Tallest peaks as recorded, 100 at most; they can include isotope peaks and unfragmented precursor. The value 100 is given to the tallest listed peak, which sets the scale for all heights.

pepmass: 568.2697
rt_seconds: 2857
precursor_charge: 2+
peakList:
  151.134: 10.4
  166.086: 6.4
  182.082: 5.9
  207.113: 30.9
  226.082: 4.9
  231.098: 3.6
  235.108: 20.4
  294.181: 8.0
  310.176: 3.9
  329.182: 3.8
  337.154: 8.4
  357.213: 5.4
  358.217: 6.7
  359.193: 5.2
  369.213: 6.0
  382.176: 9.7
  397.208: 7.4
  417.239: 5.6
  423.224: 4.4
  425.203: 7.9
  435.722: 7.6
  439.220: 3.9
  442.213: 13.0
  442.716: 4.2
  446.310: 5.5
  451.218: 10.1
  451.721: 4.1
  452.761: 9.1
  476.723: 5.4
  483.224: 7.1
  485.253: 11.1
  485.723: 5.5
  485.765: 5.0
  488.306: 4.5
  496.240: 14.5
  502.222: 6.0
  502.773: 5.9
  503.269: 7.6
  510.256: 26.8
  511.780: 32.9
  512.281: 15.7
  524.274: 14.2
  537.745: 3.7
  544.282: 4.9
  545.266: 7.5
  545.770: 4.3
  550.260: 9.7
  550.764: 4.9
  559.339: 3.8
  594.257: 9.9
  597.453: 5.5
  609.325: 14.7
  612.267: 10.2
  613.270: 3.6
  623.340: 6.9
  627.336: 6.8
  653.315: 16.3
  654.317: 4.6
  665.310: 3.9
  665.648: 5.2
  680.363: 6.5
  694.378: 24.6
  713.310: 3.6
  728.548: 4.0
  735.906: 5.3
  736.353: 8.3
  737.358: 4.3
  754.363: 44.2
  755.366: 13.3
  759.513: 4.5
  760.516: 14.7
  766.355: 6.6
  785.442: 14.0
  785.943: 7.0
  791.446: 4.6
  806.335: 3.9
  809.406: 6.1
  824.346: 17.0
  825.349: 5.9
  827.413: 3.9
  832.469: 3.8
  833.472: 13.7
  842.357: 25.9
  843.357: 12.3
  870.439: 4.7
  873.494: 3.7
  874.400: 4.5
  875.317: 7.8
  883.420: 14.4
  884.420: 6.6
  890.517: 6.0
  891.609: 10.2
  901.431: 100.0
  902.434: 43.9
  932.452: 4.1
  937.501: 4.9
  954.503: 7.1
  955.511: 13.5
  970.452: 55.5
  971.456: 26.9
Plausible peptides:
  AYFTETEKF: 99%
Mass error: +1.3 ppm | Share of listed intensity explained: 53% | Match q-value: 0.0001 | Taxon: Homo sapiens | Residues the ladder does not order: A1-Y2
Interpreted peaks: y1 (166.09), a2 (207.11), int. TE (231.10), b2 (235.11), y2 (294.18), int. TEK (359.19), b3 (382.18), y3 (423.22), y7-H2O²⁺ (442.21), y7-H2O²⁺ iso1 (442.72), y7²⁺ (451.22), y7²⁺ iso1 (451.72), b8-H2O²⁺ (476.72), b4 (483.22), y4 (524.27), b5-H2O (594.26), b5 (612.27), b5 iso1 (613.27), y5 (653.32), y5 iso1 (654.32), b6 (713.31), y6-H2O (736.35), y6-H2O iso1 (737.36), y6 (754.36), y6 iso1 (755.37), b7-H2O (824.35), b7-H2O iso1 (825.35), b7 (842.36), b7 iso1 (843.36), y7-H2O (883.42), y7-H2O iso1 (884.42), y7 (901.43), y7 iso1 (902.43), b8 (970.45), b8 iso1 (971.46)

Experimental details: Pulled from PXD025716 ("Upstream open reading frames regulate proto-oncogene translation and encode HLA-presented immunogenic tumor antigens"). The sample is from Homo sapiens. Conditions of this sample: material: CD34-enriched hematopoietic progenitor cells from mobilized blood; clinical group: benign (no hematological malignancy); extract: HLA class I peptides (W6/32 immunoaffinity); method: nano-LC-MS/MS, Orbitrap Fusion Lumos, CID, positive. No protease digestion was performed before the peptides were measured. The experiment used CID for fragmentation.